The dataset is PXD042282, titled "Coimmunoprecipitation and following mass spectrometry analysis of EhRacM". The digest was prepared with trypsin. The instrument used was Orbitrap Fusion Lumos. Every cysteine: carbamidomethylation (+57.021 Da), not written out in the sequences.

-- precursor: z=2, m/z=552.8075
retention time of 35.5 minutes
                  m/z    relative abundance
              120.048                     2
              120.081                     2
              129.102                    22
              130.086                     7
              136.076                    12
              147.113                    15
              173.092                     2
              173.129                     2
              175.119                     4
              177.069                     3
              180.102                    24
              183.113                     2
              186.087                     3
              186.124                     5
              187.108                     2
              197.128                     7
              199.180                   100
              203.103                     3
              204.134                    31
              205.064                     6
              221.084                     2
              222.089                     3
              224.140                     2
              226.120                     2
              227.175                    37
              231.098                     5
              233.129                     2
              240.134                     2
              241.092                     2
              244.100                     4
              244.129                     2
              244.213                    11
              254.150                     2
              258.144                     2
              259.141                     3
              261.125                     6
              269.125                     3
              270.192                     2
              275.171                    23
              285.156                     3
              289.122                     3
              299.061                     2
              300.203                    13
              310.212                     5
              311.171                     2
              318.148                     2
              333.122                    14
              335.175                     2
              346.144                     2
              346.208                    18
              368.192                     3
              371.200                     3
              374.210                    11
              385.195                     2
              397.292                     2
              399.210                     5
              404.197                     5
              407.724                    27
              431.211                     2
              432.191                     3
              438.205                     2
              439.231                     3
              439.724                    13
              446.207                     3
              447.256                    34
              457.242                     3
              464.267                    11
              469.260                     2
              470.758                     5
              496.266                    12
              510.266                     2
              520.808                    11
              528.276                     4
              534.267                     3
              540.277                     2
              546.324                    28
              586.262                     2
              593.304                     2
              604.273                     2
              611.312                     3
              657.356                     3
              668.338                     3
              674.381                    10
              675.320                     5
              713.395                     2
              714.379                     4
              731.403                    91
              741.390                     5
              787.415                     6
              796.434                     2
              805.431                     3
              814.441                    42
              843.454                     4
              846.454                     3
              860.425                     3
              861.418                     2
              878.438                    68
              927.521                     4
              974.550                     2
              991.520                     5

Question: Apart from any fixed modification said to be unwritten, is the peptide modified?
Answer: Yes, the peptide is modified: oxidation on M3.

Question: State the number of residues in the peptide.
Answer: 11 amino acid residues.

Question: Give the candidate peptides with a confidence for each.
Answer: LLM(ox)GQVTAAGK
ID confidence: very high, 99%

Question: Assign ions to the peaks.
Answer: 147.11: y1; 204.13: y2; 275.17: y3; 346.21: y4; 447.26: y5; 546.32: y6; 674.38: y7; 731.40: y8; 878.44: y9; 439.72: y9^2; 991.52: y10; 496.27: y10^2; 227.18: b2; 374.21: b3; 129.10: y1-H2O; 130.09: y1-NH3; 186.12: y2-H2O; 187.11: y2-NH3; 258.14: y3-NH3; 657.36: y7-NH3; 713.40: y8-H2O; 714.38: y8-NH3; 814.44: y9-CH4SO; 860.43: y9-H2O; 861.42: y9-NH3; 407.72: y9-CH4SO^2; 431.21: y9-NH3^2; 927.52: y10-CH4SO; 464.27: y10-CH4SO^2; 310.21: b3-CH4SO; 741.39: b7-H2O; 199.18: a2; 520.81: precursor-CH4SO^2; 173.09: internal TA; 177.07: internal M(ox)G-CO; 186.09: internal GQ; 205.06: internal M(ox)G; 226.12: internal TAA-H2O; 244.13: internal TAA; 261.13: internal LM(ox); 285.16: internal GQV; 318.15: internal LM(ox)G; 333.12: internal M(ox)GQ; 432.19: internal M(ox)GQV; 446.21: internal LM(ox)GQ

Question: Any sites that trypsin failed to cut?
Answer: No site was missed.

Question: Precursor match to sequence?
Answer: Error -0.4 ppm vs. calculated m/z 552.8077.

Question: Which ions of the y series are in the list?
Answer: y1, y2, y3, y4, y5, y6, y7, y8, y9 and y10.